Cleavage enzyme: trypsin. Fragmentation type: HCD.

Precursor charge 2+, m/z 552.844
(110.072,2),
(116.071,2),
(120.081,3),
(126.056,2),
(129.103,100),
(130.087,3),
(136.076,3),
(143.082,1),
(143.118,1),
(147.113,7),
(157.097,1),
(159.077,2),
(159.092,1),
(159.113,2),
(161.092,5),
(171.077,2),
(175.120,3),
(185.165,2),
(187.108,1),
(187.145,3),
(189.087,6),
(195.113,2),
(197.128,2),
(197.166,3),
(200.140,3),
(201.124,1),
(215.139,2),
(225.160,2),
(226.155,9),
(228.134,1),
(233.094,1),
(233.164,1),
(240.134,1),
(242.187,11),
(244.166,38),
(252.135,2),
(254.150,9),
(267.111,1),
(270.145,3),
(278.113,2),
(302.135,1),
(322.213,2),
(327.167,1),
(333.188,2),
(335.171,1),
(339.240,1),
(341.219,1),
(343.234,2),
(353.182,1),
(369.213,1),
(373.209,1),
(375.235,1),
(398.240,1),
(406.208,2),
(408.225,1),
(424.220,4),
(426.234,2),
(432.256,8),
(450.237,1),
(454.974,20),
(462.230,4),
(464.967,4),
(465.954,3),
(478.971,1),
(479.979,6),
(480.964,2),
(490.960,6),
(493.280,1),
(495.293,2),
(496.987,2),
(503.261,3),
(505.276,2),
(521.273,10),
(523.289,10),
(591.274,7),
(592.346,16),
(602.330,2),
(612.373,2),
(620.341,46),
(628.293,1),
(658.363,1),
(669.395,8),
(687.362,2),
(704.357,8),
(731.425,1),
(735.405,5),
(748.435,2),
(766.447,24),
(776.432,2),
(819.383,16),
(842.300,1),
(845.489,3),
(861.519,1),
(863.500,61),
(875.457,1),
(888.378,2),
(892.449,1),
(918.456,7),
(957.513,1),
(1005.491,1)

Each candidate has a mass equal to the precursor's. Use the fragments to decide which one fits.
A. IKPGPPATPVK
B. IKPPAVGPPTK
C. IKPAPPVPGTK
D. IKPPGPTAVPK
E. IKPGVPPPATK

IKPPGPTAVPK, labeled D. Matches among the b and y ions: 8 for A, 7 for B, 6 for C, 11 for D and 6 for E.

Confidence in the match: very strong
Interpreted peaks: y1-H2O = 129.10, y9 = 863.50, y2 = 244.17, y8 = 766.45, b2 = 242.19, internal PGPTAV = 523.29, internal PPGPTA = 521.27, y2-H2O = 226.16, y9^2+ = 432.26, y7 = 669.40, y1 = 147.11, internal PGPTA = 424.22, y1-NH3 = 130.09, internal PTA = 270.15, y9-H2O = 845.49, y6 = 612.37, b3-NH3 = 322.21, internal PPG = 252.14, y3 = 343.23, b2-NH3 = 225.16, y8-H2O = 748.44, internal GPTA = 327.17, internal PTAV = 369.21, b9 = 861.52, internal PPGPT = 450.24, internal PGPT = 353.18, b3 = 339.24